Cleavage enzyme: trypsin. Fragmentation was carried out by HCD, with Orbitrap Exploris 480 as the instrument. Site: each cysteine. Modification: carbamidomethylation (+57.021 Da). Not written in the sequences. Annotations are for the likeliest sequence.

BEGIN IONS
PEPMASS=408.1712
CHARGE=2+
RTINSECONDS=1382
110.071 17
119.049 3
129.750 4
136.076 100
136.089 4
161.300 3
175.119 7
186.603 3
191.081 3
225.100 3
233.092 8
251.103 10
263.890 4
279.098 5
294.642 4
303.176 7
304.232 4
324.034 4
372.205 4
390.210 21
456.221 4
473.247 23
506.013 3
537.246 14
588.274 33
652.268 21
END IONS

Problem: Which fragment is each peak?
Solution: [(175.119, "y(1) +R"), (303.176, "y(3) +GA"), (390.210, "y(4) +S"), (537.246, "y(5) +M[Oxidation]"), (652.268, "y(6) +D"), (279.098, "b(2) +YD"), (186.603, "y(4)-H2O^2"), (473.247, "y(5)-CH4SO"), (588.274, "y(6)-CH4SO"), (251.103, "a(2)"), (136.076, "imm Y")]

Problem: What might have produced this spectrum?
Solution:
- YDM[Oxidation]SGAR: confident, 99%

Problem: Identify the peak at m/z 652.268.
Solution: The peak at m/z 652.268 is assigned to y(6), which represents the last 6 residues (DMSGAR), charge 1+.